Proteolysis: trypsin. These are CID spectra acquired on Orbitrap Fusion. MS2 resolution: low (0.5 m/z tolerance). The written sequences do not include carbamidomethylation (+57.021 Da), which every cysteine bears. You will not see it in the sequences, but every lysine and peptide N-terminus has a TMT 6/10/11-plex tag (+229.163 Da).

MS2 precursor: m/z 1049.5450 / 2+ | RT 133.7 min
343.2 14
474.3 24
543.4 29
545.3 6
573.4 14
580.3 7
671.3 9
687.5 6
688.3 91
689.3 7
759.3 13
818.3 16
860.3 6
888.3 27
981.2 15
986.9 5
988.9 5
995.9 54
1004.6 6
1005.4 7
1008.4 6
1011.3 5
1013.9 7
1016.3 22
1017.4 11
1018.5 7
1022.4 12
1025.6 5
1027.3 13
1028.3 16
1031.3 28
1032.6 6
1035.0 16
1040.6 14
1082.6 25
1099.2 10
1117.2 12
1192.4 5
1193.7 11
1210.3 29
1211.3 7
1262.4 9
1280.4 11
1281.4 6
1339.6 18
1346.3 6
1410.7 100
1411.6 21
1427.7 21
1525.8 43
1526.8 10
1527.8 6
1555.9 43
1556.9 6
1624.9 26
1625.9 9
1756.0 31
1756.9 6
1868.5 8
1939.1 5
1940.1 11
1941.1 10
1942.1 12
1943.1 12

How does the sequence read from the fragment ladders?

The precursor, m/z 1049.5450 with charge state 2+, has neutral mass 2097.075 Da.

y-ion series, C-terminus onward, starting at 19.018 (water plus a proton):
y ion 543.4: +524.4 = an open gap
y ion 671.3: +127.9 = Q
y ion 818.3: +147.0 = F
y ion 981.2: +162.9 = Y
y ion 1082.6: +101.4 = T
y ion 1210.3: +127.7 = Q
y ion 1339.6: +129.3 = E
y ion 1410.7: +71.1 = A
y ion 1525.8: +115.1 = D
y ion 1624.9: +99.1 = V
y ion 1756.0: +131.1 = M
MH+ exceeds the last y ion by 342.1, corresponding to L/I with the terminal +229.16

Here is the b series, read from the N-terminus and starting from a proton (1.007):
b1 343.2: +342.2 = L/I with the terminal +229.16
b2 474.3: +131.1 = M
b3 573.4: +99.1 = V
b4 688.3: +114.9 = D
b5 759.3: +71.0 = A
b6 888.3: +129.0 = E
b7 1016.3: +128.0 = Q
b9 1280.4: +264.1 = a gap that could be T + Y
b10 1427.7: +147.3 = F
b11 1555.9: +128.2 = Q
What is left from the last b ion to MH+ less water: 524.2 = an open gap

Reading, N- to C-terminus: LMVDAEQTYFQ[524.4 Da] (unresolved stretches are given as masses). Leu and Ile weigh the same, so both are written L.

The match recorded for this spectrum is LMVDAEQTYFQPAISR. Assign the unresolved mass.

- PAISR: calculated 524.307, observed 524.4
Calculated mass 2097.077 Da; observed 2097.075 Da.

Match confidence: secure
Explained peaks: 543.4 y5 | 671.3 y6 | 818.3 y7 | 981.2 y8 | 1082.6 y9 | 1210.3 y10 | 1339.6 y11 | 1410.7 y12 | 1525.8 y13 | 1624.9 y14 | 1756.0 y15 | 343.2 b1 | 474.3 b2 | 573.4 b3 | 688.3 b4 | 759.3 b5 | 888.3 b6 | 1016.3 b7 | 1280.4 b9 | 1427.7 b10 | 1555.9 b11 | 1192.4 y10-H2O | 545.3 a3 | 860.3 a6 | 1040.6 prec-H2O++ | 689.3 b4 13C | 1017.4 b7 13C | 1211.3 y10 13C | 1281.4 b9 13C | 1411.6 y12 13C | 1526.8 y13 13C | 1556.9 b11 13C | 1625.9 y14 13C | 1756.9 y15 13C